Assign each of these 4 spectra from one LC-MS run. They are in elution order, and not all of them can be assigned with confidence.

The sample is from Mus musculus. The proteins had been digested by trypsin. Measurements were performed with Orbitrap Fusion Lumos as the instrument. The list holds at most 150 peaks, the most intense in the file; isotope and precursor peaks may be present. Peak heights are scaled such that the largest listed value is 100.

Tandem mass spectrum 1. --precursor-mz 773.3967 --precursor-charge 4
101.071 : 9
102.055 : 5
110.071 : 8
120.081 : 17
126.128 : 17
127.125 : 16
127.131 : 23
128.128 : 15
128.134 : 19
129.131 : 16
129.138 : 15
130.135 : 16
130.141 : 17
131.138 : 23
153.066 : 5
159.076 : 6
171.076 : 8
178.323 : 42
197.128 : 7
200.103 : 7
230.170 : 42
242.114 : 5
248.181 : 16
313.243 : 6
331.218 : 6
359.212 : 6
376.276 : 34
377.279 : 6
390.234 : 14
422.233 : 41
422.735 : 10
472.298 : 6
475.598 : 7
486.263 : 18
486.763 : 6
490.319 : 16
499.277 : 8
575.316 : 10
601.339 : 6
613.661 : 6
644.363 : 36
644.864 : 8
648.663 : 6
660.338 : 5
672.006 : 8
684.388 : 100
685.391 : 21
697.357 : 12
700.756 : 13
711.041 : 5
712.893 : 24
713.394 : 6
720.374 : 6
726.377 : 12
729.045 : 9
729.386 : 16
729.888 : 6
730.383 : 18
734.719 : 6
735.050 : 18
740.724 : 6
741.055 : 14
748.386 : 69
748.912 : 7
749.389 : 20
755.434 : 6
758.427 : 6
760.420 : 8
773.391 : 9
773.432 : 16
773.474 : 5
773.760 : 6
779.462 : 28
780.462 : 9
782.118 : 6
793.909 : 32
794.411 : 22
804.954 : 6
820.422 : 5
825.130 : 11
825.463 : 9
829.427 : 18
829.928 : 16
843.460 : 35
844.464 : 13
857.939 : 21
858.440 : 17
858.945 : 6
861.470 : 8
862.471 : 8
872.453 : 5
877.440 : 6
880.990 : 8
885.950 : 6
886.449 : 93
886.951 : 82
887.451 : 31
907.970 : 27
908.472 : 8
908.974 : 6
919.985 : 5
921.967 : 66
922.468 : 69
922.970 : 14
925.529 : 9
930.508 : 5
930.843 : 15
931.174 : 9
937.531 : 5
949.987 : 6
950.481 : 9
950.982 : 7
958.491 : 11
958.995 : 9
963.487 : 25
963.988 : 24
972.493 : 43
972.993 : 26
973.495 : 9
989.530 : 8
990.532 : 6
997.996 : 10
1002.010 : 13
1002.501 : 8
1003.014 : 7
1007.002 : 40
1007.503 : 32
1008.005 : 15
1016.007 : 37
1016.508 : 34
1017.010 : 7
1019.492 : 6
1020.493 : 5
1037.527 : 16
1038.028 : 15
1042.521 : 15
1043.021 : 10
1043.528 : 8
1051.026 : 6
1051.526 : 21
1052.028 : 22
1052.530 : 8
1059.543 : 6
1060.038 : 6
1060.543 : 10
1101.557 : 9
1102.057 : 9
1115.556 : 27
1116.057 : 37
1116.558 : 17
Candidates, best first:
1. (tmt)-ELEEISERLEEAGGATSAQIE(-h2o)M(ox)NK(tmt) | 0.90
Peak identities: 684.39 is y4-64, 886.45 is b14(2+), 886.95 is b14(2+) M+1, 748.39 is y4, 922.47 is b15(2+) M+1, 921.97 is b15(2+), 972.49 is b16(2+), 230.17 is whole tag, 422.23 is y5-18(2+), 1007.00 is b17-18(2+), 1016.01 is b17(2+), 1116.06 is b19(2+) M+1, 843.46 is b5, 376.28 is y1, 1016.51 is b17(2+) M+1, 793.91 is b11(2+), 1007.50 is b17-18(2+) M+1, 887.45 is b14(2+) M+2, 1115.56 is b19(2+), 972.99 is b16(2+) M+1, 963.49 is b16-18(2+), 963.99 is b16-18(2+) M+1, 131.14 is tag reporter, 127.13 is tag reporter, 794.41 is b11(2+) M+1, 1052.03 is b18(2+) M+1, 857.94 is b13(2+), 685.39 is y4-64 M+1, 1051.53 is b18(2+), 749.39 is y4 M+1, 128.13 is tag reporter, 829.43 is b12(2+), 730.38 is b4, 486.26 is y6-18(2+), 126.13 is tag reporter, 1116.56 is b19(2+) M+2, 130.14 is tag reporter, 858.44 is b13(2+) M+1, 490.32 is y2, 829.93 is b12(2+) M+1, 729.39 is b10(2+), 130.14 is tag reporter, 127.13 is tag reporter, 129.13 is tag reporter, 1042.52 is b18-18(2+), 1008.01 is b17-18(2+) M+2, 129.14 is tag reporter, 128.13 is tag reporter, 922.97 is b15(2+) M+2, 844.46 is b5 M+1, 422.74 is y5-18(2+) M+1, 1043.02 is b18-18(2+) M+1, 101.07 is immonium Q, 973.50 is b16(2+) M+2, 925.53 is y6-64, 1052.53 is b18(2+) M+2, 862.47 is y5 M+1, 989.53 is y6, 1043.53 is b18-18(2+) M+2, 861.47 is y5, 1017.01 is b17(2+) M+2, 200.10 is internal AQ, 377.28 is y1 M+1, 729.89 is b10(2+) M+1, 601.34 is b3, 858.95 is b13(2+) M+2, 990.53 is y6 M+1, 331.22 is a1, 359.21 is b1, 1059.54 is b7, 486.76 is y6-18(2+) M+1, 472.30 is b2, 877.44 is b14-18(2+), 159.08 is internal SA, 102.06 is immonium E, 820.42 is b12-18(2+)

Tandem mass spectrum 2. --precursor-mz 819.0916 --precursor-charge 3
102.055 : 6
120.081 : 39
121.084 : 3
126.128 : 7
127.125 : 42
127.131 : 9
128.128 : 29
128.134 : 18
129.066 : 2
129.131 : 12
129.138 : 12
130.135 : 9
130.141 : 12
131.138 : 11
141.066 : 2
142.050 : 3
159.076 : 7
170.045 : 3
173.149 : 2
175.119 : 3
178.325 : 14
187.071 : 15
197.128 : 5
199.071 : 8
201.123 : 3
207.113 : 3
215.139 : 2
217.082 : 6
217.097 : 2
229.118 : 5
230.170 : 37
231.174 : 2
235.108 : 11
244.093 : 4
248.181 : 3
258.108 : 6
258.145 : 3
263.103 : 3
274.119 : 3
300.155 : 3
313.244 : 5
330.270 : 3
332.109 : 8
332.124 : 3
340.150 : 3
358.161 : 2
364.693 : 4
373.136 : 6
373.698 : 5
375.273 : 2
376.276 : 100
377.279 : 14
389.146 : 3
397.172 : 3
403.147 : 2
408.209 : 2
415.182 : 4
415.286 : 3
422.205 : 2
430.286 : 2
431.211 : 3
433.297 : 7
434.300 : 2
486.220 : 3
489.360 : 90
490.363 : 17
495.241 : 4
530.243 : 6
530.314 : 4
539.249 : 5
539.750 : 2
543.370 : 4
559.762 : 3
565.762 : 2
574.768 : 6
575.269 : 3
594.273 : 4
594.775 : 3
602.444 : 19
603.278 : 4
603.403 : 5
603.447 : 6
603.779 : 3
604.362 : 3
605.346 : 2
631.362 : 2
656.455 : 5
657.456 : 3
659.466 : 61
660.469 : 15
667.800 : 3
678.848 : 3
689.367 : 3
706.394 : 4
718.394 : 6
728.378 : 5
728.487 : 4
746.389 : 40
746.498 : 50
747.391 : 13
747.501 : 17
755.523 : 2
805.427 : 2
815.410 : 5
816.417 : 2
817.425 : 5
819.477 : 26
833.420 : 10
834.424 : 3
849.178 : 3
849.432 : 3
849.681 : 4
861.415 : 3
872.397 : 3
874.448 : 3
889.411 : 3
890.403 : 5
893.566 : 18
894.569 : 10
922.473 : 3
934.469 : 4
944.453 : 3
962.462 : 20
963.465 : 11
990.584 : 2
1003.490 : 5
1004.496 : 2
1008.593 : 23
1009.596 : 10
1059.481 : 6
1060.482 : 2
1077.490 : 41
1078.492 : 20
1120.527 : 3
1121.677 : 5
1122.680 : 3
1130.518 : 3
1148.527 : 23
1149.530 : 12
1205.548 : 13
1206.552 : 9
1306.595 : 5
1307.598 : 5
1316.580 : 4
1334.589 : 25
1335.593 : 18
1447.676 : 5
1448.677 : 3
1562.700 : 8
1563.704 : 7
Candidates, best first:
1. (tmt)-SGDGK(lac)SEDAGELDFSGLLK(tmt) | 0.75
Peak identities: 376.28 is y1, 489.36 is y2, 659.47 is y4, 746.50 is y5, 127.13 is tag reporter, 1077.49 is b8, 746.39 is b5, 120.08 is immonium F, 230.17 is whole tag, 128.13 is tag reporter, 1334.59 is b11, 1008.59 is y7, 1148.53 is b9, 962.46 is b7, 1078.49 is b8 M+1, 602.44 is y3, 1335.59 is b11 M+1, 893.57 is y6, 128.13 is tag reporter, 490.36 is y2 M+1, 747.50 is y5 M+1, 187.07 is internal DA, 660.47 is y4 M+1, 377.28 is y1 M+1, 1205.55 is b10, 747.39 is b5 M+1, 1149.53 is b9 M+1, 130.14 is tag reporter, 129.13 is tag reporter, 129.14 is tag reporter, 963.47 is b7 M+1, 235.11 is internal FS, 131.14 is tag reporter, 833.42 is b6, 894.57 is y6 M+1, 1009.60 is y7 M+1, 127.13 is tag reporter, 130.14 is tag reporter, 1206.55 is b10 M+1, 199.07 is internal SE-18, 1562.70 is b13, 332.11 is internal SED, 1563.70 is b13 M+1, 159.08 is internal DA-28, 126.13 is tag reporter, 574.77 is b9(2+), 603.45 is y3 M+1, 718.39 is a5, 1059.48 is b8-18, 102.06 is immonium E, 530.24 is b8-18(2+), 258.11 is internal AGE, 217.08 is internal SE, 373.14 is internal EDAG, 229.12 is internal LD, 728.38 is b5-18, 1306.60 is a11, 1121.68 is y8, 373.70 is b5(2+), 815.41 is b6-18, 539.25 is b8(2+), 1307.60 is a11 M+1, 1447.68 is b12, 1316.58 is b11-18, 603.28 is b10(2+), 364.69 is b5-18(2+), 244.09 is internal DAG, 415.18 is internal GELD, 934.47 is a7, 594.27 is b10-18(2+), 728.49 is y5-18, 944.45 is b7-18, 201.12 is internal LD-28, 1448.68 is b12 M+1, 603.78 is b10(2+) M+1, 263.10 is internal DF, 300.16 is internal GEL, 834.42 is b6 M+1, 594.78 is b10-18(2+) M+1, 207.11 is internal FS-28, 340.15 is internal ELD-18, 667.80 is b11(2+), 121.08 is immonium F M+1, 575.27 is b9(2+) M+1, 1120.53 is a9, 258.15 is internal GK(lac), 1122.68 is y8 M+1, 1130.52 is b9-18, 129.07 is internal AG, 231.17 is whole tag M+1, 408.21 is b6-18(2+), 217.10 is internal FS-18, 403.15 is internal SEDA, 816.42 is b6-18 M+1, 565.76 is b9-18(2+), 805.43 is a6, 539.75 is b8(2+) M+1, 358.16 is internal ELD, 990.58 is y7-18, 1060.48 is b8-18 M+1

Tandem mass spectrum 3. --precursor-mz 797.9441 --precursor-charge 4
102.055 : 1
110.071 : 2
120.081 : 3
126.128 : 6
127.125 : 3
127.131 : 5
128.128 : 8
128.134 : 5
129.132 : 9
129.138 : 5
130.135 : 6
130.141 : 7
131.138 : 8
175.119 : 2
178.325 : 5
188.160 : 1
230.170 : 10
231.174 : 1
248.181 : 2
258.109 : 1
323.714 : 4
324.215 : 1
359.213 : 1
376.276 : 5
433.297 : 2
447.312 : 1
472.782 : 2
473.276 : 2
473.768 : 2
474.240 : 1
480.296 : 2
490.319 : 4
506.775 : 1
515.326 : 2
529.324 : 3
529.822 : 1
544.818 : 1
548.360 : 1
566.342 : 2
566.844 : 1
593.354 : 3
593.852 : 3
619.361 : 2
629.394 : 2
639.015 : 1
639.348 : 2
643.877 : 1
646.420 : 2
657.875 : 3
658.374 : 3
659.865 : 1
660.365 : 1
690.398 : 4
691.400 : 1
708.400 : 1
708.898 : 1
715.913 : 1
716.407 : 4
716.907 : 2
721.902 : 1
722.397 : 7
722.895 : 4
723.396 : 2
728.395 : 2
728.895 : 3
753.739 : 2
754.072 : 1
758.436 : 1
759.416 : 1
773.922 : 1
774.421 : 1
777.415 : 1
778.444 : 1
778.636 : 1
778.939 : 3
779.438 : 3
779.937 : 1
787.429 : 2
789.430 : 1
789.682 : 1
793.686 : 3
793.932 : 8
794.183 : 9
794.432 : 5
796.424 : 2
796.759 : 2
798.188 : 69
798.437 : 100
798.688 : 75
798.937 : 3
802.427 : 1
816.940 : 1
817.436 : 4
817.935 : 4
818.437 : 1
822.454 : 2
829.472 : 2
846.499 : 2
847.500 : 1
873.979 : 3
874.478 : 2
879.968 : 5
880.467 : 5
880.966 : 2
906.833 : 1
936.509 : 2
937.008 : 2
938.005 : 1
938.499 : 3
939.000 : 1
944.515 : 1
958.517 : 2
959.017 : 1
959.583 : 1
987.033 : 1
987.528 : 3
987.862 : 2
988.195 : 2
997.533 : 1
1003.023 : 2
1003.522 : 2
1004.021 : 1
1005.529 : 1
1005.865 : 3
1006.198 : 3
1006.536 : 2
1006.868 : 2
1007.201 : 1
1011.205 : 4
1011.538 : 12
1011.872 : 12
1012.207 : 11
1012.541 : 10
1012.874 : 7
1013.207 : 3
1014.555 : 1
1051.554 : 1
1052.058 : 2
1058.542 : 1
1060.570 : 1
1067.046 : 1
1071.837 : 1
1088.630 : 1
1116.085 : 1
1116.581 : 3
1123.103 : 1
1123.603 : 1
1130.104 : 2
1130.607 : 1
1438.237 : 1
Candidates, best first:
1. (tmt)-ENK(tmt)NLQQ(deam)EISDLTEQIAEGGK(tmt)R | 0.45
2. (tmt)-ENK(tmt)NLQQEISDLTEQ(deam)IAEGGK(tmt)R | 0.45
Peak identities (best match): 230.17 is whole tag, 129.13 is tag reporter, 794.18 is p-17(4+) M+2, 793.93 is p-17(4+) M+1, 131.14 is tag reporter, 128.13 is tag reporter, 130.14 is tag reporter, 722.40 is b8(2+), 130.14 is tag reporter, 126.13 is tag reporter, 128.13 is tag reporter, 794.43 is p-17(4+) M+3, 879.97 is b11(2+), 880.47 is b11(2+) M+1, 127.13 is tag reporter, 129.14 is tag reporter, 722.90 is b8(2+) M+1, 323.71 is y4(2+), 657.88 is b7(2+), 127.13 is tag reporter, 593.35 is b6(2+), 658.37 is b7(2+) M+1, 593.85 is b6(2+) M+1, 779.44 is b9(2+) M+1, 778.94 is b9(2+), 793.69 is p-17(4+), 529.32 is b5(2+), 987.53 is b13(2+) M+1, 472.78 is b4(2+), 846.50 is y6, 480.30 is y7(2+), 1052.06 is b14(2+) M+1, 880.97 is b11(2+) M+2, 937.01 is b12(2+) M+1, 646.42 is y4, 723.40 is b8(2+) M+2, 822.45 is b10(2+), 936.51 is b12(2+), 175.12 is y1, 629.39 is y4-17, 829.47 is y6-17, 816.94 is y13(2+), 715.91 is y11(2+), 102.06 is immonium E, 758.44 is y5-17, 987.03 is b13(2+), 1051.55 is b14(2+), 1123.10 is y18(2+), 529.82 is b5(2+) M+1, 324.22 is y4(2+) M+1, 847.50 is y6 M+1, 959.58 is y7, 779.94 is b9(2+) M+2, 359.21 is b1, 231.17 is whole tag M+1, 1123.60 is y18(2+) M+1, 258.11 is internal AEG

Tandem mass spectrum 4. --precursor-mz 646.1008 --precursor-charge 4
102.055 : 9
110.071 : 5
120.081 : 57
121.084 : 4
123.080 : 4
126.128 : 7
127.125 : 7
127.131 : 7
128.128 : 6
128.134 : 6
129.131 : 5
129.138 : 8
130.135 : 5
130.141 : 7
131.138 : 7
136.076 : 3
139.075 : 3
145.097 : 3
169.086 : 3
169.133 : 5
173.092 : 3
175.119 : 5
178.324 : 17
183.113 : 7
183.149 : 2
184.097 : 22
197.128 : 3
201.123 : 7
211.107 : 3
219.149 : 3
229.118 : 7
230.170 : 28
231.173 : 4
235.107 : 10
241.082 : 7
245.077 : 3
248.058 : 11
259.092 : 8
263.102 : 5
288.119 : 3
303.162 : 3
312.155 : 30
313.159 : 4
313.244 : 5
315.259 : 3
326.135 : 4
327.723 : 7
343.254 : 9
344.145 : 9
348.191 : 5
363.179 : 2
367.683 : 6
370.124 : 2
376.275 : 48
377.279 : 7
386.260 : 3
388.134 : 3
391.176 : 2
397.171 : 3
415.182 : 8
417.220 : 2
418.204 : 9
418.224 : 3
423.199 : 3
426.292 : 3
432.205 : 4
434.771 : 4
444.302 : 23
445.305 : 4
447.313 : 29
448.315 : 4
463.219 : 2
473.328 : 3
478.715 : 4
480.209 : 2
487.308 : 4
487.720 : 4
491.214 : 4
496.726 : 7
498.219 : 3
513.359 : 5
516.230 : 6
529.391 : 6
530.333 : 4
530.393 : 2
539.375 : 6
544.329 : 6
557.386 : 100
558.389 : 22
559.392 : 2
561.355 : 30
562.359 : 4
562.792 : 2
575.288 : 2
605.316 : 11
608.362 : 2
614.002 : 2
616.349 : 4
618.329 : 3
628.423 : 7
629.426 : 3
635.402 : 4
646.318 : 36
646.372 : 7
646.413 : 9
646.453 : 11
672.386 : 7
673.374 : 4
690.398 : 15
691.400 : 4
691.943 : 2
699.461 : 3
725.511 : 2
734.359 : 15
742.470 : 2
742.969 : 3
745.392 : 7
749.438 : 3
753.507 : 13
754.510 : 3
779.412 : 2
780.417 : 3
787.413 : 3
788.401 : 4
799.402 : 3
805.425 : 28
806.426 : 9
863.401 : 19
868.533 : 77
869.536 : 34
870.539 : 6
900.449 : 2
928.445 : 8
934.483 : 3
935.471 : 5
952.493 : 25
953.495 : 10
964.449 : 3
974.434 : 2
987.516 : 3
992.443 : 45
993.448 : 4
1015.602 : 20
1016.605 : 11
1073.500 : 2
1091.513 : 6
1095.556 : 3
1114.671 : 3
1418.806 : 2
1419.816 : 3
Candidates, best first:
1. (tmt)-ITLPVDFVTADK(succ)FDENAK(tmt) | 0.80
Peak identities: 557.39 is b3, 868.53 is b6, 120.08 is immonium F, 376.28 is y1, 869.54 is b6 M+1, 312.16 is internal PVD, 561.36 is y3, 447.31 is y2, 805.43 is y5, 230.17 is whole tag, 952.49 is y6, 444.30 is b2, 558.39 is b3 M+1, 1015.60 is b7, 734.36 is y10(2+), 690.40 is y4, 753.51 is b5, 1016.61 is b7 M+1, 953.50 is y6 M+1, 235.11 is internal DF-28, 806.43 is y5 M+1, 343.25 is b1, 102.06 is immonium E, 344.15 is internal DK(succ), 415.18 is internal ADK(succ), 129.14 is tag reporter, 183.11 is internal VT-18, 127.13 is tag reporter, 377.28 is y1 M+1, 126.13 is tag reporter, 672.39 is y4-18, 201.12 is internal VT, 127.13 is tag reporter, 131.14 is tag reporter, 130.14 is tag reporter, 128.13 is tag reporter, 529.39 is a3, 539.38 is b3-18, 870.54 is b6 M+2, 128.13 is tag reporter, 516.23 is internal TADK(succ), 544.33 is y3-17, 348.19 is internal FVT, 169.13 is internal PV-28, 263.10 is internal DF, 129.13 is tag reporter, 130.14 is tag reporter, 935.47 is y6-17, 673.37 is y4-17, 448.32 is y2 M+1, 121.08 is immonium F M+1, 691.40 is y4 M+1, 491.21 is internal DK(succ)F, 313.16 is internal PVD M+1, 562.36 is y3 M+1, 231.17 is whole tag M+1, 788.40 is y5-17, 445.31 is b2 M+1, 173.09 is internal TA, 426.29 is b2-18, 315.26 is a1, 934.48 is y6-18, 245.08 is internal DE, 1114.67 is b8, 787.41 is y5-18, 288.12 is internal TAD, 197.13 is internal PV, 754.51 is b5 M+1, 145.10 is internal TA-28, 559.39 is b3 M+2, 725.51 is a5, 530.39 is a3 M+1, 463.22 is internal DFVT